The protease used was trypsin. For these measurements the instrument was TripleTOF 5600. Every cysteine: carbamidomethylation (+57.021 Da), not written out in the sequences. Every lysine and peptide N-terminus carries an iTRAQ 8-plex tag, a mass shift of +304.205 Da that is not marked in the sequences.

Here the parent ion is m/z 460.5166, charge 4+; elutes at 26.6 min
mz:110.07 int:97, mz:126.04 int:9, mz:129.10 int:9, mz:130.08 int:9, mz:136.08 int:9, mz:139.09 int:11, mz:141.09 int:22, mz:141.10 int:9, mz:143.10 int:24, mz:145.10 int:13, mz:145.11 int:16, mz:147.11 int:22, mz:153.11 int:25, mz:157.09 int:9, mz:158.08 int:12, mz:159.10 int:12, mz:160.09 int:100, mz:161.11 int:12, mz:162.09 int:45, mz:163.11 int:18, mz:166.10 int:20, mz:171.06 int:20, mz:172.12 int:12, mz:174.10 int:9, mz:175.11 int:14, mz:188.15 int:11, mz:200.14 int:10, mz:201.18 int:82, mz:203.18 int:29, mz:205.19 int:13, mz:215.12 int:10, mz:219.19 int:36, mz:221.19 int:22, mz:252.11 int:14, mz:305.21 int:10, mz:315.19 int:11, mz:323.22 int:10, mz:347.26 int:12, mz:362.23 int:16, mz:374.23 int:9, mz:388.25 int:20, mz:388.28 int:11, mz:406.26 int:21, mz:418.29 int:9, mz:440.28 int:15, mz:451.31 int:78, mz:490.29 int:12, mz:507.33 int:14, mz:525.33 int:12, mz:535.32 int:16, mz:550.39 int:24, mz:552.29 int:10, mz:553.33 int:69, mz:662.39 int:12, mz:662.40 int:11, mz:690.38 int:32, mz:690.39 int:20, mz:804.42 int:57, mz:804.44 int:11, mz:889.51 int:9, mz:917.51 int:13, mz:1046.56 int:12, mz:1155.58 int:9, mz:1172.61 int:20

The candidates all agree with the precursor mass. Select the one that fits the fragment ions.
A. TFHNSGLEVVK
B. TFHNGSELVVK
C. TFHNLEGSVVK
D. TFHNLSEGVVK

C, that is, TFHNLEGSVVK. Ion types: b and y; matched: 6 for A, 6 for B, 9 for C and 7 for D.

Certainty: high
Annotated peaks: y1 = 451.31; y2 = 550.39; b1 = 406.26; b2 = 553.33; b3 = 690.39; b4 = 804.44; b5 = 917.51; b6 = 1046.56; b7²⁺ = 552.29; y5-H2O²⁺ = 388.25; b2-H2O = 535.32; b8-H2O = 1172.61; a2 = 525.33; a3 = 662.39; a5 = 889.51; imm. H = 110.07; cleaved tag = 305.21